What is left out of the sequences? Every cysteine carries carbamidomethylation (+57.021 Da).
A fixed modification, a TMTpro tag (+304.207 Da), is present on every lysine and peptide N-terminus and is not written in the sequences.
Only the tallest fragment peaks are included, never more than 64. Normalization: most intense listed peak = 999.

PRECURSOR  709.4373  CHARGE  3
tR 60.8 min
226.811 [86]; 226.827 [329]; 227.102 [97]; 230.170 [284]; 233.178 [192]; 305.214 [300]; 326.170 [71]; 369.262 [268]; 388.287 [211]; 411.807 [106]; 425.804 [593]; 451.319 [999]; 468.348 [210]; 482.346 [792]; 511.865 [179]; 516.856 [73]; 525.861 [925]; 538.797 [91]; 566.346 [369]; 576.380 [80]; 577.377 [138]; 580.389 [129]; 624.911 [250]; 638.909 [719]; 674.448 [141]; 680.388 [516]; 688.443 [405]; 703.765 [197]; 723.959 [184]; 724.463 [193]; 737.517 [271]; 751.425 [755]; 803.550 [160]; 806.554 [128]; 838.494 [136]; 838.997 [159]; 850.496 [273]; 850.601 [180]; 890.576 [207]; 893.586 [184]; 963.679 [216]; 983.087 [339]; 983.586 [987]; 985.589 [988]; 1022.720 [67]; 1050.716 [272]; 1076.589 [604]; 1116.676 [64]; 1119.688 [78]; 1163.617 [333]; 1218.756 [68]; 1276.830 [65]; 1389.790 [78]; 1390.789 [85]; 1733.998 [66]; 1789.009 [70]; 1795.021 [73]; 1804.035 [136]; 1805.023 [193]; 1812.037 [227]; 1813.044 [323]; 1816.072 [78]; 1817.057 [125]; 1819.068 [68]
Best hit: KLLSPEVANDK [very high, 99%]
Elemental formula: C77[13C]21H167N17[15N]6O27; Theoretical neutral mass: 2125.2928 Da; Mass error: -1.3 ppm; Intensity explained: 59%; Backbone bonds with an ion: 9 of 10; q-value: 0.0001
Peaks accounted for:
451.319 y1
566.346 y2
680.388 y3
751.425 y4
850.496 y5
1076.589 y7
538.797 y7 2+
1163.617 y8
1389.790 y10
737.517 b1
369.262 b1 2+
850.601 b2
425.804 b2 2+
963.679 b3
482.346 b3 2+
1050.716 b4
525.861 b4 2+
638.909 b6 2+
688.443 b7 2+
723.959 b8 2+
838.494 b10 2+
516.856 b4-H2O 2+
1022.720 a4
703.765 p-NH3 3+
227.102 int. PE
326.170 int. PEV
305.214 cleaved tag
724.463 b8 2+ 13C
838.997 b10 2+ 13C
1390.789 y10 13C

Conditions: Peptides were produced with trypsin as the protease. The data come from Orbitrap Fusion Lumos.